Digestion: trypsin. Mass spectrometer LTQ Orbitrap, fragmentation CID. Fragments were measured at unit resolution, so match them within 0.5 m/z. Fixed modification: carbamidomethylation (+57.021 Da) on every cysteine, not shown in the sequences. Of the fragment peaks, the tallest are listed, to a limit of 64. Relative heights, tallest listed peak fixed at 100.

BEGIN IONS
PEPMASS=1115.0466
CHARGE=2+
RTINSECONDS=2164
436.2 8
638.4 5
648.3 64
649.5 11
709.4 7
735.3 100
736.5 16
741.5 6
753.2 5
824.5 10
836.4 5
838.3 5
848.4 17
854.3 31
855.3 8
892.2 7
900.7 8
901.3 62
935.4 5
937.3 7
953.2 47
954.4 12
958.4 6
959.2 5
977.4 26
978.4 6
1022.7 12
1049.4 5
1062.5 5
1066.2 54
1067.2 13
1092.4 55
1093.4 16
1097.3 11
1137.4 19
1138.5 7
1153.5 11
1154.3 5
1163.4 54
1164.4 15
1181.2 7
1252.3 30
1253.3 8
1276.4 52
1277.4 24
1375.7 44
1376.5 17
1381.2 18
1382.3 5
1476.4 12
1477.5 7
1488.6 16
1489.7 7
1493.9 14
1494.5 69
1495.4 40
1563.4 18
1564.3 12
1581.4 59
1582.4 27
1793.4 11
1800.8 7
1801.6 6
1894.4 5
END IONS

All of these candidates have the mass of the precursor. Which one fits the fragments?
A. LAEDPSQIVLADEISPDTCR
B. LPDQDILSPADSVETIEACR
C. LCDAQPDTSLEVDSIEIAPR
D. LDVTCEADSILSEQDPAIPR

LAEDPSQIVLADEISPDTCR, listed as A.

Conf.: 0.99
Ion assignments:
ion	m/z
y3	436.2
y5	648.3
y6	735.3
y7	848.4
y8	977.4
y9	1092.4
y10	1163.4
y11	1276.4
y12	1375.7
y13	1488.6
y16	1800.8
y16++	901.3
y17++	958.4
y18++	1022.7
b7	741.5
b8	854.3
b9	953.2
b10	1066.2
b11	1137.4
b12	1252.3
b14	1494.5
b8-H2O	836.4
b9-H2O	935.4
b10-NH3	1049.4
y6 13C	736.5
b8 13C	855.3
b9 13C	954.4
y8 13C	978.4
b10 13C	1067.2
y9 13C	1093.4
b11 13C	1138.5
y10 13C	1164.4
b12 13C	1253.3
y11 13C	1277.4
y12 13C	1376.5
y13 13C	1489.7
b14 13C	1495.4
y16 13C	1801.6